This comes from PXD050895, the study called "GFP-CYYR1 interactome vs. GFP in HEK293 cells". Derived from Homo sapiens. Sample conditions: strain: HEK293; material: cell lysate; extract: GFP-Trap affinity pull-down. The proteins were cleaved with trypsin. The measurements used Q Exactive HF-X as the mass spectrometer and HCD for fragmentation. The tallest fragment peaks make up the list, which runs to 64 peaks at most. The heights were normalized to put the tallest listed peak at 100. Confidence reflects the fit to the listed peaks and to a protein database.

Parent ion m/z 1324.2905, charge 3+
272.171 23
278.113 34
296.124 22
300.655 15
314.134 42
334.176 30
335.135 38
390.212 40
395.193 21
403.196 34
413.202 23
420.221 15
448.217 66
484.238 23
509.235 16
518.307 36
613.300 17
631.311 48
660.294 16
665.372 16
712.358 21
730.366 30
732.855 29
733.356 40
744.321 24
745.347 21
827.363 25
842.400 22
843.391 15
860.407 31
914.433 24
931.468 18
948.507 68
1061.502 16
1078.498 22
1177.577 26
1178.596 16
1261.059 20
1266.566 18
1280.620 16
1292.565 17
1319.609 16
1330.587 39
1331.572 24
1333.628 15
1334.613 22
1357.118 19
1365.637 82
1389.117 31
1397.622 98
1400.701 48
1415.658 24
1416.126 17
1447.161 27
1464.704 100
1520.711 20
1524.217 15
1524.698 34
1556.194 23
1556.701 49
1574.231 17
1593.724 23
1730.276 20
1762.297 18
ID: IGYNPDTVAFVPISGWNGDNM[Oxidation]LEPSANM[Oxidation]PWFKGWK, probability 90%
PTMs: oxidation on M21 and oxidation on M28; Chemical formula: C183H260N44O52S2; Monoisotopic mass: 3969.8495 Da; Matched intensity: 64%; Measured neutral mass: 3969.850 Da; Residues whose order the peaks leave open: I1-Y3, P5-D6, T7-V8, P12-I13, S14-L22, P24-S25, A26-M28, P29-W30, G33-K35
What each peak is: 390.21 y3, 518.31 y4, 665.37 y5, 948.51 y7, 1280.62 y10, 1464.70 y12, 732.86 y12²⁺, 1593.72 y13, 1292.57 y22²⁺, 1397.62 y24²⁺, 1447.16 y25²⁺, 1520.71 y26²⁺, 1762.30 y31²⁺, 334.18 b3, 448.22 b4, 660.29 b6, 860.41 b8, 1177.58 b11, 1078.50 y8-NH3, 1400.70 y12-CH4SO, 1365.64 y24-CH4SO²⁺, 1389.12 y24-NH3²⁺, 744.32 b7-NH3, 842.40 b8-H2O, 843.39 b8-NH3, 914.43 b9-NH3, 1061.50 b10-NH3, 420.22 a4, 278.11 YN internal, 296.12 PDT-H2O internal, 314.13 PDT internal, 335.14 GYN internal, 413.20 PDTV internal, 484.24 PDTVA internal, 733.36 y12²⁺ iso1